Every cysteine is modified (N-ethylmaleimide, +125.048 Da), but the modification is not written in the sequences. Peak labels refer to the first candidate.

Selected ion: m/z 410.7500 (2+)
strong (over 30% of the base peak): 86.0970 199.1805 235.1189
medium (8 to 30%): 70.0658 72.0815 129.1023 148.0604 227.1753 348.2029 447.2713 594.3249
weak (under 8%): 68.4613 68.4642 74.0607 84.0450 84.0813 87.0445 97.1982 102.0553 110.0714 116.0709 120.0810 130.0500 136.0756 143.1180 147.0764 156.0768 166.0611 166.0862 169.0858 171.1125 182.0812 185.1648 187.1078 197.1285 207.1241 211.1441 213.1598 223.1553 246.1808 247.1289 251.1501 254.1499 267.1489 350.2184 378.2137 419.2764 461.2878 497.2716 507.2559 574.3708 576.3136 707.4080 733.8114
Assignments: imm. P at 70.0658; imm. V at 72.0815; imm. E-18 at 84.0450; imm. L/I at 86.0970; imm. E at 102.0553; imm. H at 110.0714; y1-18 at 130.0500; y1 at 148.0604; IV-28 internal at 185.1648; a2 at 199.1805; PH-28 internal at 207.1241; LP internal at 211.1441; IV internal at 213.1598; HI-28 internal at 223.1553; b2 at 227.1753; PH internal at 235.1189; y2 at 247.1289; HI internal at 251.1501; LPH internal at 348.2029; HIV internal at 350.2184; PHIV internal at 447.2713; b4 at 461.2878; y4 at 497.2716; b5 at 574.3708; y5-18 at 576.3136; y5 at 594.3249; y6 at 707.4080
Leading candidate: LLPHIVE
Match confidence: 0.99
Theoretical neutral mass: 819.4854 Da
Error: +0.0 ppm
Matched intensity: 83%
Cleavages seen: 6 of 6
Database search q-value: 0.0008
Species: Caenorhabditis elegans

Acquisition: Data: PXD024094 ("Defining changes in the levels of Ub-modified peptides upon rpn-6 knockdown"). In terms of species, the sample is from Caenorhabditis elegans. Recorded for this sample: material: whole worms; genotype: wild type; time: day 5 of adulthood; extract: diGly (K-ε-GG) peptide enrichment; treatment: vector RNAi (control). For digestion, trypsin was used. Instrument and fragmentation method: Q Exactive HF, HCD.